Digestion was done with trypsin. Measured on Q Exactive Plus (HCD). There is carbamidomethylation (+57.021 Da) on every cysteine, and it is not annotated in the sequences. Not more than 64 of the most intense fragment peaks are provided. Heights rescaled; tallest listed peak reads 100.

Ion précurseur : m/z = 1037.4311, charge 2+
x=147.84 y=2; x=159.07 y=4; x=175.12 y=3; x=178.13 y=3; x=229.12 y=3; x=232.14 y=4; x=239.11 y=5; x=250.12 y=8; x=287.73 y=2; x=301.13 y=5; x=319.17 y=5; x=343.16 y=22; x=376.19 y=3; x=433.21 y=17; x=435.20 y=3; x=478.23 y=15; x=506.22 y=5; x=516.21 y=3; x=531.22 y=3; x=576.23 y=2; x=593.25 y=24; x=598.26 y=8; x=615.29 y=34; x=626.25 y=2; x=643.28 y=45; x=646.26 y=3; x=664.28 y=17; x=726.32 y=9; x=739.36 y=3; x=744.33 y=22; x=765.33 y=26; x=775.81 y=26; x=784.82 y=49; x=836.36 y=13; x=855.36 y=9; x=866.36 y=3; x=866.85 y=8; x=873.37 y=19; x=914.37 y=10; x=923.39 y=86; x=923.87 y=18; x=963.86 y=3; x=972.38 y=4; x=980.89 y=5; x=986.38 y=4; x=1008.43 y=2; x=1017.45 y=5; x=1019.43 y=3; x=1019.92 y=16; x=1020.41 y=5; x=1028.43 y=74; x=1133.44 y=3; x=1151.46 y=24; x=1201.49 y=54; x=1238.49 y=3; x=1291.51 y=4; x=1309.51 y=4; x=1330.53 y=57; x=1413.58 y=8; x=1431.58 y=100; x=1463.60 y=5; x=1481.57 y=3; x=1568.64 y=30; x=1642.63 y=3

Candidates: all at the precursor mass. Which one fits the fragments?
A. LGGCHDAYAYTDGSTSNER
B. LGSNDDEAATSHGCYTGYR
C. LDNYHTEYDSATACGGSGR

C, namely LDNYHTEYDSATACGGSGR.

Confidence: 0.99
Identified fragments: y1 175.12, y2 232.14, y3 319.17, y4 376.19, y5 433.21, y6 593.25, y7 664.28, y8 765.33, y9 836.36, y10 923.39, y12 1201.49, y13 1330.53, y14 1431.58, y15 1568.64, y15++ 784.82, y16++ 866.36, y18++ 980.89, b2 229.12, b3 343.16, b4 506.22, b5 643.28, b6 744.33, b7 873.37, b9 1151.46, b9++ 576.23, b10 1238.49, b11 1309.51, y11-H2O 1020.41, y14-H2O 1413.58, y15-H2O++ 775.81, y17-H2O++ 914.37, y18-NH3++ 972.38, b5-NH3 626.25, b6-H2O 726.32, b7-H2O 855.36, b9-H2O 1133.44, b11-H2O 1291.51, b11-H2O++ 646.26, b13-H2O 1463.60, a4 478.23, a5 615.29, precursor-H2O++ 1028.43, internal-HT 239.11, internal-YH 301.13, internal-YHTE 531.22